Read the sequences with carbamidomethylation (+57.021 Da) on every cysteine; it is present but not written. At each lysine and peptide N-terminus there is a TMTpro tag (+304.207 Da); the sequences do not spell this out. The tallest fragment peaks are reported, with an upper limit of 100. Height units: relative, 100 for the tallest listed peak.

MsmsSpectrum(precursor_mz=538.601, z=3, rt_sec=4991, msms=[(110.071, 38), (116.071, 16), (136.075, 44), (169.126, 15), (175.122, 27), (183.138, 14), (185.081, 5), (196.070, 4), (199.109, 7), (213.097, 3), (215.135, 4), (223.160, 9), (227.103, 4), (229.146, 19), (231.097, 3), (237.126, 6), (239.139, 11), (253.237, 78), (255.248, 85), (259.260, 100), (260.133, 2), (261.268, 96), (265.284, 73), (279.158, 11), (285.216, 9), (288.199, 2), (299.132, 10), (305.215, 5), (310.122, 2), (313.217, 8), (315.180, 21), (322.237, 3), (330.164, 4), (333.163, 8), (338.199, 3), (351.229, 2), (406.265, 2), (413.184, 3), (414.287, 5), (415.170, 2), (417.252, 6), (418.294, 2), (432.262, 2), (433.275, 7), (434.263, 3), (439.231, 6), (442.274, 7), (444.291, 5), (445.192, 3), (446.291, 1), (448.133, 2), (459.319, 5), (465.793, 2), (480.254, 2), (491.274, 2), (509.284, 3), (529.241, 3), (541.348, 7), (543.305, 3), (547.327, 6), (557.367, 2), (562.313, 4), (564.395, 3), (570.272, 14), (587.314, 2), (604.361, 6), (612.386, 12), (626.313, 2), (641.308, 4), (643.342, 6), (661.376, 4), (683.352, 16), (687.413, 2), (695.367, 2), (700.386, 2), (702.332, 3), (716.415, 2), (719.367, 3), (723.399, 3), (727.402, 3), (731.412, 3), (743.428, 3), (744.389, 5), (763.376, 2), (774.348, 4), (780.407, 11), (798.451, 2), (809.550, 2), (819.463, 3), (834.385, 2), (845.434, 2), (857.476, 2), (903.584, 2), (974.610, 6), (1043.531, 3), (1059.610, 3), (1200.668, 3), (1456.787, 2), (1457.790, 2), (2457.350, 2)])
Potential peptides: {"QNGDDPLMTYR": "90%"}
Theoretical neutral mass: 1612.7840 Da
Matched intensity: 14%
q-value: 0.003
Neutral mass: 1612.781 Da
Annotation:
immonium Y	136.075
y1	175.122
whole tag	305.215
b1	433.275
y3	439.231
y4	570.272
b3-17	587.314
y5	683.352
b4-17	702.332
b4	719.367
y6-17	763.376
y6	780.407
b5	834.385

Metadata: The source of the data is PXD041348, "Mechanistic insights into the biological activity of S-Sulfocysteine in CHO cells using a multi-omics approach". Organism(s): Cricetulus griseus. Experimental condition: run type: fraction series; strain: CHO-K1 GS; material: cells; extract: tryptic peptides, high pH reversed-phase fraction; fraction: fraction 2. The enzyme used for digestion was trypsin. The mass spectrometer was timsTOF Pro.